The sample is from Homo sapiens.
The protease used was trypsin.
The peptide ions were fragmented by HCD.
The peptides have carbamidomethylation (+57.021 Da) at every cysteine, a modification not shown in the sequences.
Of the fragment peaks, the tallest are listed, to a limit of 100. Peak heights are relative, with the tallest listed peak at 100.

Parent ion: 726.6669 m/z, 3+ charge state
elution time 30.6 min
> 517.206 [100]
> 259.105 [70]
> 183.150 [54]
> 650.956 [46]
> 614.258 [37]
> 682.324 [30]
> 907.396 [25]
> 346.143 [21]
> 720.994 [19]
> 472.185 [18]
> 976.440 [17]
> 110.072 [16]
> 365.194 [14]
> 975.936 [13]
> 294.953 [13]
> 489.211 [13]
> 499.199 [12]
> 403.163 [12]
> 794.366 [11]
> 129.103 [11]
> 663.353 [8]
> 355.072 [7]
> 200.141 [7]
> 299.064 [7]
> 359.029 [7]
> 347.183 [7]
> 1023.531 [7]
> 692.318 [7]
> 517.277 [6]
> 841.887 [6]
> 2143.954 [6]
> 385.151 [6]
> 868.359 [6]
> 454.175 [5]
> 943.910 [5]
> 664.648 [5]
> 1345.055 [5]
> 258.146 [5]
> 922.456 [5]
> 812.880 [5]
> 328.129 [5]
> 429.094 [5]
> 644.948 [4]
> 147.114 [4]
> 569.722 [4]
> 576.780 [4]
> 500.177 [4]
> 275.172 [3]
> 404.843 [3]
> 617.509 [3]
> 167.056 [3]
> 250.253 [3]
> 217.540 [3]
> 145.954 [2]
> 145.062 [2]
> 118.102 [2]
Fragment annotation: {"147.11": "y1 +K", "275.17": "y2 +Q", "794.37": "y6", "922.46": "y7 +K", "1023.53": "y8 +T", "576.78": "y9++ +E", "841.89": "y14++", "907.40": "y15++ +M", "975.94": "y16++ +H", "650.96": "y16+++", "365.19": "b3 +NLH", "868.36": "b7", "129.10": "y1-H2O", "258.15": "y2-NH3", "347.18": "b3-H2O", "569.72": "b10-NH3++", "943.91": "b16-NH3++", "200.14": "a2", "720.99": "prec-NH3+++", "110.07": "H immonium", "976.44": "y16++ M+1"}
Proposed sequence: NLHMEENTGETKDEFQQK - 99%
Modified residues: none
Molecular formula: C90H140N26O35S
Monoisotopic mass: 2176.9695 Da
Share of listed intensity explained: 32%
Source protein: Centromere-associated protein E (CENPE, Q02224)
Location: 994-1011
Organism: Homo sapiens
Residues the ladder does not order: N1-L2, E5-N7, T8-G9, D13-Q16